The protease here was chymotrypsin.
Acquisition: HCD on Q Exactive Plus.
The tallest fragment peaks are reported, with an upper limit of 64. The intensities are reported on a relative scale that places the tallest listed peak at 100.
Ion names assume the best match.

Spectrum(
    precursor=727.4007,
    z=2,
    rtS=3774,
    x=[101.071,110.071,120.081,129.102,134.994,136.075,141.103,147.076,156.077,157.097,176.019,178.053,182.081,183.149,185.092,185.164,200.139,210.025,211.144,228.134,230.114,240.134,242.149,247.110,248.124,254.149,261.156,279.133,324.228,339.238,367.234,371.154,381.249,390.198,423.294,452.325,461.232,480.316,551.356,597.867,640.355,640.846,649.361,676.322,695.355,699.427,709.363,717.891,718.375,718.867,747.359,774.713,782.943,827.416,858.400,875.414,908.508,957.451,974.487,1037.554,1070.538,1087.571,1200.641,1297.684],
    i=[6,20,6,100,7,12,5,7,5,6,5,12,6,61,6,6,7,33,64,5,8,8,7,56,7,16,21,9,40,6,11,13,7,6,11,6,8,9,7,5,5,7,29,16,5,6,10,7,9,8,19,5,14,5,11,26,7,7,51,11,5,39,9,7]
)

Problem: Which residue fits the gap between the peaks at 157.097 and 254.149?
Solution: The residue matching the gap of 97.052 is proline (P), residue mass 97.053.

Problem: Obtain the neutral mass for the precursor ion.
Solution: It is 1452.787 Da, since (m/z − 1.00728) × 2 gives that value.

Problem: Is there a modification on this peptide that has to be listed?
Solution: No.

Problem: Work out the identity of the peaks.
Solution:
y2 +KN: 261.156
y3 +E: 390.198
y4 +A: 461.232
y6 +SQ: 676.322
y7 +A: 747.359
y8 +Q: 875.414
y9 +V: 974.487
y10 +I: 1087.571
y11 +I: 1200.641
y12^2 +P: 649.361
b2 +GV: 157.097
b3 +P: 254.149
b4 +I: 367.234
b5 +I: 480.316
y8-17: 858.400
y9-17: 957.451
y10-17: 1070.538
y12-18^2: 640.355
y12-17^2: 640.846
a2: 129.102
a4: 339.238
a5: 452.325
int PI-28: 183.149
int VQ-28: 200.139
int PI: 211.144
int VQ: 228.134
int PII: 324.228
int VPII: 423.294
int PIIVQ: 551.356
imm(Q): 101.071

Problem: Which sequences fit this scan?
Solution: GVPIIVQASQAEKN
Confidence: high, 99%
Alternative assignments: none close

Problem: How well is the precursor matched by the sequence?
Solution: The calculated m/z equals 727.4041; accordingly, the error equals -4.7 ppm.